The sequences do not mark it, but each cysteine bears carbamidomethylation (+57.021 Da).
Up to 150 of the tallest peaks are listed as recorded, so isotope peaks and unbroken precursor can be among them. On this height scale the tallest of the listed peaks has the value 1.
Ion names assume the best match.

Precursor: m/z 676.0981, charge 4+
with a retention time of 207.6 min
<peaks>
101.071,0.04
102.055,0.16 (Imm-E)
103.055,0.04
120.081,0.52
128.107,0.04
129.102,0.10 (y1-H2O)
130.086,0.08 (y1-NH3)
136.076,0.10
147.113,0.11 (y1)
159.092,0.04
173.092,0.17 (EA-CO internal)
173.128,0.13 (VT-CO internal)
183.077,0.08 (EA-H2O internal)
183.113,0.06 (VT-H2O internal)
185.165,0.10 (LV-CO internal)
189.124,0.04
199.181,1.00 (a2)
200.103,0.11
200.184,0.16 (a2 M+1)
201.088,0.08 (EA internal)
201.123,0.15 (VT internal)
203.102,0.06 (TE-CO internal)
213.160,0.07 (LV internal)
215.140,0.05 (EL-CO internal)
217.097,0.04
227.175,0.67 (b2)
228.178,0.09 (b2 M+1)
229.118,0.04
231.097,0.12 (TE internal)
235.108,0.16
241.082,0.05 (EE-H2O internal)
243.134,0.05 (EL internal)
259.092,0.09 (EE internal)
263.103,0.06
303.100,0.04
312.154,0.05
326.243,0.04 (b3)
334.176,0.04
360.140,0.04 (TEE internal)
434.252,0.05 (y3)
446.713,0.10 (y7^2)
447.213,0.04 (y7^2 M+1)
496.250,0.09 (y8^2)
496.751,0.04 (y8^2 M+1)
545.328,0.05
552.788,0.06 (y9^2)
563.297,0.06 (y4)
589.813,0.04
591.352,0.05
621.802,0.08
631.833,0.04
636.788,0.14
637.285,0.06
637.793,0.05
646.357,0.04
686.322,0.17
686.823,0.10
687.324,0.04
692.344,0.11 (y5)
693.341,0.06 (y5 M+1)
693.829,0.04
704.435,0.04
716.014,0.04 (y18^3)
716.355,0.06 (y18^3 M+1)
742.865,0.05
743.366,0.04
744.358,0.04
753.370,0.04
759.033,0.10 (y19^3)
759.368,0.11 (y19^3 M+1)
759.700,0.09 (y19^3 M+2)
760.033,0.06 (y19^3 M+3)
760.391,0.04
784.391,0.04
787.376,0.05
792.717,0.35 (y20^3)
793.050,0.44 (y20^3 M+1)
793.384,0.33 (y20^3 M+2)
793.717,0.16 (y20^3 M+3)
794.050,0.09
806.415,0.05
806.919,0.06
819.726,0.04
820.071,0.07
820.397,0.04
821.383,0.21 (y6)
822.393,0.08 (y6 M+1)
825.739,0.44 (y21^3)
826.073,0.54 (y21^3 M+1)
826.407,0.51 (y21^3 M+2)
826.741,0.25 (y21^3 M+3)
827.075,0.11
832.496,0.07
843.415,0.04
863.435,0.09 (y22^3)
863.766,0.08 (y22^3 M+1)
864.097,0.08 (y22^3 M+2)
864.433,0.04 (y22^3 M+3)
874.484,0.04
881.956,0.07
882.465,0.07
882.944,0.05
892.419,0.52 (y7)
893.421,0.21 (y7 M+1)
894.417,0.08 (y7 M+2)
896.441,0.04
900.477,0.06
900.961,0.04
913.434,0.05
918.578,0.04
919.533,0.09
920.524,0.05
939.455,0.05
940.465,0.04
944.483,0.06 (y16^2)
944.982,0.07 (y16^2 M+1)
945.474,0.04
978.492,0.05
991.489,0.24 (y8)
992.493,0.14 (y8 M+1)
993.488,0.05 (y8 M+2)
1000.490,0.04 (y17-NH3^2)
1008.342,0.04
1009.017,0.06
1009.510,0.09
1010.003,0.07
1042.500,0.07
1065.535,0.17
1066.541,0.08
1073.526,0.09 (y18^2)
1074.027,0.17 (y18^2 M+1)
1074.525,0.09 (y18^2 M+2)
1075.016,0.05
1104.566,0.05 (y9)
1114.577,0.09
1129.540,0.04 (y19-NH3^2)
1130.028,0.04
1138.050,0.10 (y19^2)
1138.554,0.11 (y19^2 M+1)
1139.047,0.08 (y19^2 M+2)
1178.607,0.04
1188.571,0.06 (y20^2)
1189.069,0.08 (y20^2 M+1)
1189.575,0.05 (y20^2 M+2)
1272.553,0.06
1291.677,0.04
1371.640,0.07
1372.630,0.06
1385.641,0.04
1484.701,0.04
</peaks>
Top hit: LLVTEEEANRLAEELVAEEERMK (very strong, 99%)
Modified residues: none
Elemental formula: C114H193N31O42S
Matched intensity: 68%
Backbone bonds with an ion: 14 of 22
Taxon: Homo sapiens
Order taken from the database: A8-E14, R21-M22

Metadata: The biological material was derived from Homo sapiens. Experimental condition: method: Q Exactive, LC-MS/MS. The peptides result from digestion with trypsin. Fragmentation was done with HCD.